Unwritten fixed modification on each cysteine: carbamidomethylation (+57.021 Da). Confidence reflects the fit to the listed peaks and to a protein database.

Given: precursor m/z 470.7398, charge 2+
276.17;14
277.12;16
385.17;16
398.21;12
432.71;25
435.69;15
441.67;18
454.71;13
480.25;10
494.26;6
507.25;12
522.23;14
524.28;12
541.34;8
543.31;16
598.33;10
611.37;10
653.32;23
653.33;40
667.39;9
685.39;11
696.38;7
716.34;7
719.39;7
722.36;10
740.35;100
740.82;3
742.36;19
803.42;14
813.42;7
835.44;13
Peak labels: y2+ +TR 276.17, y4+ +FT 524.28, y5+ +E 653.33, y6+ +S 740.35, y4-NH3+ 507.25, y6-H2O+ 722.36, y7-H2O+ 835.44, int. EF 277.12
Call: SLSEFTTR (firm, 99%)
Molecular formula: C40H65N11O15
Theoretical neutral mass: 939.4662 Da
Error: -1.2 ppm
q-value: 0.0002
Measured neutral mass: 939.465 Da

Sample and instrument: Species sampled: Flavobacterium johnsoniae. The sample: medium: CYE medium. The peptides come from proteins digested with trypsin. Acquired on timsTOF Pro.